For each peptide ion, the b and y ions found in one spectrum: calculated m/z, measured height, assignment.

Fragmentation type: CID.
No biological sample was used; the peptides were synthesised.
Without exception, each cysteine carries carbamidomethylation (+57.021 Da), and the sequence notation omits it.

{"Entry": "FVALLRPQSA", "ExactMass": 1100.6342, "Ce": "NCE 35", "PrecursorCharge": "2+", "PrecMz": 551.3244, "peak_list": [[177.09,20,"y2"],[247.14,310,"b2"],[318.18,250,"b3"],[402.20,500,"y4"],[428.26,90,"y8^2+"],[431.27,310,"b4"],[463.28,30,"b8^2+"],[477.79,40,"y9^2+"],[506.80,320,"b9^2+"],[544.35,180,"b5"],[558.30,390,"y5"],[671.38,679,"y6"],[700.45,659,"b6"],[784.47,270,"y7"],[855.50,999,"y8"],[925.56,100,"b8"]]}

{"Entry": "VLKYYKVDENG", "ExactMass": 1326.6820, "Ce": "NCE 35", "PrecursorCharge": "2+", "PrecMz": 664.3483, "peak_list": [[213.16,40,"b2"],[319.12,30,"y3"],[341.25,70,"b3"],[398.24,10,"b6^2+"],[434.15,90,"y4"],[494.22,20,"y8^2+"],[504.32,260,"b4"],[505.29,150,"b8^2+"],[533.22,100,"y5"],[558.27,999,"y9^2+"],[569.81,130,"b9^2+"],[614.81,240,"y10^2+"],[626.83,220,"b10^2+"],[667.38,40,"b5"],[795.48,70,"b6"],[824.38,440,"y7"],[894.54,140,"b7"],[987.44,709,"y8"],[1009.57,140,"b8"],[1115.54,210,"y9"],[1138.61,70,"b9"]]}

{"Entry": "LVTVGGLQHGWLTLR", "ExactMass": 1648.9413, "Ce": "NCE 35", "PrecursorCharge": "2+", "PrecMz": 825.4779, "peak_list": [[288.20,40,"y2"],[314.21,60,"b3"],[389.25,120,"y3"],[413.28,30,"b4"],[441.75,10,"y7^2+"],[453.26,60,"b9^2+"],[470.30,50,"b5"],[481.77,20,"b10^2+"],[502.33,180,"y4"],[505.78,20,"y8^2+"],[527.32,30,"b6"],[562.32,30,"y9^2+"],[574.81,30,"b11^2+"],[590.83,70,"y10^2+"],[619.34,360,"y11^2+"],[631.36,40,"b12^2+"],[640.40,70,"b7"],[668.88,390,"y12^2+"],[688.41,140,"y5"],[719.40,999,"y13^2+"],[738.42,70,"b14^2+"],[745.44,549,"y6"],[768.46,170,"b8"],[768.94,290,"y14^2+"],[882.49,689,"y7"],[905.52,230,"b9"],[962.54,100,"b10"],[1010.55,380,"y8"],[1123.64,90,"y9"],[1148.62,140,"b11"],[1180.66,180,"y10"],[1237.68,519,"y11"],[1261.71,120,"b12"],[1336.75,60,"y12"],[1362.75,30,"b13"],[1437.80,60,"y13"],[1475.84,80,"b14"]]}

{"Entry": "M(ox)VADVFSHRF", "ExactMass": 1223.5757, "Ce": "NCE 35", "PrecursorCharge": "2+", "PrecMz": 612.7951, "peak_list": [[247.11,210,"b2"],[318.15,230,"b3"],[322.19,210,"y2"],[347.18,20,"y5^2+"],[396.71,70,"y6^2+"],[433.18,390,"b4"],[454.22,50,"y7^2+"],[459.25,250,"y3"],[489.74,440,"y8^2+"],[530.26,919,"b9^2+"],[532.24,180,"b5"],[539.28,500,"y9^2+"],[546.28,589,"y4"],[679.31,80,"b6"],[693.35,999,"y5"],[766.34,40,"b7"],[792.42,490,"y6"],[903.40,70,"b8"],[907.44,549,"y7"],[978.48,719,"y8"],[1059.50,20,"b9"],[1077.55,30,"y9"]]}

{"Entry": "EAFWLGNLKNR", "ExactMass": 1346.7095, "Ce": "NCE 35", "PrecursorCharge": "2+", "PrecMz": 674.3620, "peak_list": [[201.09,10,"b2"],[289.16,80,"y2"],[348.16,70,"b3"],[407.75,20,"y7^2+"],[500.79,90,"y8^2+"],[534.23,100,"b4"],[574.32,170,"y9^2+"],[587.31,10,"b10^2+"],[609.84,30,"y10^2+"],[644.38,110,"y5"],[647.32,210,"b5"],[701.41,999,"y6"],[704.34,40,"b6"],[814.49,539,"y7"],[818.38,30,"b7"],[1000.57,150,"y8"],[1059.56,50,"b9"],[1147.64,10,"y9"],[1173.61,10,"b10"],[1218.67,20,"y10"]]}

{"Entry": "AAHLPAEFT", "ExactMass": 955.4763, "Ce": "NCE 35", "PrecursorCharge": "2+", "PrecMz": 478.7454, "peak_list": [[267.13,400,"y2"],[280.14,20,"b3"],[345.68,20,"b7^2+"],[393.22,100,"b4"],[396.18,40,"y3"],[419.22,999,"b8^2+"],[467.21,10,"y4"],[561.31,70,"b6"],[564.27,70,"y5"],[677.35,10,"y6"],[690.36,709,"b7"],[837.43,320,"b8"]]}

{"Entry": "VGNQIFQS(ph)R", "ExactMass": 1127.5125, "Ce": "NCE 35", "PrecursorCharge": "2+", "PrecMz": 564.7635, "peak_list": [[175.12,70,"y1"],[271.14,160,"b3"],[342.12,140,"y2"],[365.67,30,"y5^2+"],[399.20,340,"b4"],[429.70,90,"y6^2+"],[470.18,649,"y3"],[486.72,250,"y7^2+"],[512.28,579,"b5"],[617.24,999,"y4"],[659.35,140,"b6"],[730.33,490,"y5"],[787.41,70,"b7"],[858.39,50,"y6"],[954.41,40,"b8"],[972.43,30,"y7"],[1029.45,30,"y8"]]}

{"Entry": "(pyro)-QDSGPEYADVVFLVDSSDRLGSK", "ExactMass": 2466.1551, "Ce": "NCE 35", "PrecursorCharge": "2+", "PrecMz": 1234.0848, "peak_list": [[371.12,50,"b4"],[404.25,40,"y4"],[468.17,30,"b5"],[560.35,220,"y5"],[597.22,420,"b6"],[662.35,80,"y12^2+"],[675.38,100,"y6"],[711.88,90,"y13^2+"],[760.28,420,"b7"],[761.42,230,"y14^2+"],[762.41,100,"y7"],[818.93,160,"y15^2+"],[831.32,420,"b8"],[849.44,879,"y8"],[854.45,110,"y16^2+"],[935.98,360,"y17^2+"],[946.34,200,"b9"],[964.47,719,"y9"],[1000.50,110,"y18^2+"],[1032.46,40,"b19^2+"],[1045.41,490,"b10"],[1049.03,200,"y19^2+"],[1063.54,659,"y10"],[1077.54,310,"y20^2+"],[1089.01,110,"b20^2+"],[1117.52,70,"b21^2+"],[1121.06,769,"y21^2+"],[1144.48,380,"b11"],[1161.03,190,"b22^2+"],[1176.62,799,"y11"],[1178.57,240,"y22^2+"],[1291.55,240,"b12"],[1323.69,999,"y12"],[1404.63,210,"b13"],[1422.76,609,"y13"],[1503.70,80,"b14"],[1521.83,529,"y14"],[1618.73,60,"b15"],[1636.85,280,"y15"],[1705.76,20,"b16"],[1707.89,190,"y16"],[1792.79,50,"b17"],[1870.95,60,"y17"]]}

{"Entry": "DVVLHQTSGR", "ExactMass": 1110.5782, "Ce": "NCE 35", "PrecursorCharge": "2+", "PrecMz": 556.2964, "peak_list": [[175.12,20,"y1"],[215.10,200,"b2"],[232.14,20,"y2"],[314.17,290,"b3"],[319.17,60,"y3"],[343.17,290,"y6^2+"],[399.71,300,"y7^2+"],[420.22,250,"y4"],[427.26,160,"b4"],[440.73,40,"b8^2+"],[449.25,519,"y8^2+"],[469.24,90,"b9^2+"],[498.78,280,"y9^2+"],[548.28,999,"y5"],[564.31,70,"b5"],[685.34,759,"y6"],[692.37,130,"b6"],[793.42,50,"b7"],[798.42,380,"y7"],[880.45,100,"b8"],[897.49,110,"y8"],[937.47,30,"b9"]]}

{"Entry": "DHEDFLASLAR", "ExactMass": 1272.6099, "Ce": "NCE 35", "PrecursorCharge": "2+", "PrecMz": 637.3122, "peak_list": [[246.16,60,"y2"],[253.09,589,"b2"],[259.16,10,"y5^2+"],[315.70,20,"y6^2+"],[322.62,20,"b5^2+"],[359.24,100,"y3"],[379.16,30,"b6^2+"],[382.14,310,"b3"],[389.23,10,"y7^2+"],[414.68,40,"b7^2+"],[446.27,370,"y4"],[458.20,20,"b8^2+"],[497.16,250,"b4"],[511.27,20,"y9^2+"],[514.74,60,"b9^2+"],[517.31,579,"y5"],[550.26,80,"b10^2+"],[579.80,879,"y10^2+"],[630.39,360,"y6"],[644.23,100,"b5"],[757.32,320,"b6"],[777.46,410,"y7"],[828.35,200,"b7"],[892.49,779,"y8"],[915.38,60,"b8"],[1021.53,999,"y9"],[1028.47,60,"b9"],[1099.51,90,"b10"]]}

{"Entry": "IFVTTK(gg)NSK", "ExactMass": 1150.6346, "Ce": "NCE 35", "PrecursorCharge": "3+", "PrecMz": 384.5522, "peak_list": [[147.11,10,"y1"],[234.14,70,"y2"],[261.16,330,"b2"],[295.67,30,"y4^2+"],[346.19,80,"y5^2+"],[348.19,70,"y3"],[360.23,60,"b3"],[396.71,180,"y6^2+"],[446.25,999,"y7^2+"],[459.76,10,"b7^2+"],[461.28,20,"b4"],[519.78,679,"y8^2+"],[590.33,30,"y4"],[691.37,80,"y5"],[792.42,50,"y6"]]}

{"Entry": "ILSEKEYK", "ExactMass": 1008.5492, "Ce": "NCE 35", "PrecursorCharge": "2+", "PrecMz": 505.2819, "peak_list": [[227.18,150,"b2"],[310.18,579,"y2"],[314.21,20,"b3"],[392.20,220,"y6^2+"],[439.22,50,"y3"],[443.25,20,"b4"],[448.74,250,"y7^2+"],[567.31,70,"y4"],[571.34,50,"b5"],[696.36,40,"y5"],[700.39,599,"b6"],[783.39,999,"y6"],[863.45,60,"b7"],[896.47,80,"y7"]]}